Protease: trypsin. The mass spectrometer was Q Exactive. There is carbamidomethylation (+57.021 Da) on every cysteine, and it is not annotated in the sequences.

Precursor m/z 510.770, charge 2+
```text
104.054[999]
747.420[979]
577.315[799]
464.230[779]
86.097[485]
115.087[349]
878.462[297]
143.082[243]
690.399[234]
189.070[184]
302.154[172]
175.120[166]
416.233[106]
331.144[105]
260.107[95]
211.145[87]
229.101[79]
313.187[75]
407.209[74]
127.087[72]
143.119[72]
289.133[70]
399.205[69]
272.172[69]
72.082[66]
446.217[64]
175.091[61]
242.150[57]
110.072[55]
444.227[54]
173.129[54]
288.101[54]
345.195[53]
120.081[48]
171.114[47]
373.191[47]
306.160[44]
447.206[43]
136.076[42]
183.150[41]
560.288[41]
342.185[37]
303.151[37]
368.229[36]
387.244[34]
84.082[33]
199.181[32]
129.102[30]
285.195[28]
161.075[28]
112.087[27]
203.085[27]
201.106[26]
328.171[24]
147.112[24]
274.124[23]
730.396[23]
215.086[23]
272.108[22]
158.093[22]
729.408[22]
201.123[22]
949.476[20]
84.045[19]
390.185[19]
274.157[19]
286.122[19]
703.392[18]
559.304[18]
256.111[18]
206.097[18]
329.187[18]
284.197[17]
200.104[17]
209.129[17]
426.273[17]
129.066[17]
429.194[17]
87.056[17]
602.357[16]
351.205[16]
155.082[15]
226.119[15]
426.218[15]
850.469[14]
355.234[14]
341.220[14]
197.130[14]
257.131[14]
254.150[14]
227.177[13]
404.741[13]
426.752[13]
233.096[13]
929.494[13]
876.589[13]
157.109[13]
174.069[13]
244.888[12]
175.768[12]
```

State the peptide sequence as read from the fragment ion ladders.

Charge 2+ and m/z 510.770 put the neutral mass of the precursor at 1019.525 Da.

The y series is read from the C-terminus and starts from water plus a proton (19.018):
y1 175.120: +156.102 = R
y2 306.160: +131.040 = M
y3 407.209: +101.049 = T
y4 464.230: +57.021 = G
y5 577.315: +113.085 = L/I
y6 690.399: +113.084 = L/I
y7 747.420: +57.021 = G
y8 878.462: +131.042 = M
Gap from the last y ion to MH+: 142.07 = a mass that would fit A + A

Reading the b ions from the N-terminus, with a proton (1.007) as the start:
b2 143.082: +142.075 = a mass that would fit A + A
b3 274.124: +131.042 = M
b4 331.144: +57.020 = G
b5 444.227: +113.083 = L/I

Sequence with mass gaps: <142.075>MGLLGTMR. Read L as L or I.

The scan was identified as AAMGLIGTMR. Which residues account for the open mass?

- AA: calculated 142.074, observed 142.075
Whole peptide: calculated 1019.526 Da, measured 1019.525.

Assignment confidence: confident, 99%
Fragment matches:
104.05	imm(M)
747.42	y7+
577.32	y5+
464.23	y4+
86.10	imm(L/I)
115.09	a2+
878.46	y8+
143.08	b2+
690.40	y6+
189.07	int MG
302.15	int MGL
175.12	y1+
416.23	a5+
331.14	b4+
260.11	int AMG
407.21	y3+
143.12	int GL-CO
289.13	y2-NH3+
446.22	y4-H2O+
175.09	int AM-CO
444.23	b5+
171.11	int GL
373.19	int AMGL
306.16	y2+
447.21	y4-NH3+
560.29	y5-NH3+
303.15	a4+
199.18	int LI-CO
161.08	int MG-CO
112.09	imm(R-NH3)
203.09	int AM
274.12	b3+
730.40	y7-NH3+
215.09	int TM-H2O
158.09	y1-NH3+
729.41	y7-H2O+
390.19	y3-NH3+
559.30	y5-H2O+
256.11	b3-H2O+
284.20	int GLI
426.22	b5-H2O+
341.22	int GLIG
227.18	int LI
233.10	int TM
157.11	y1-H2O+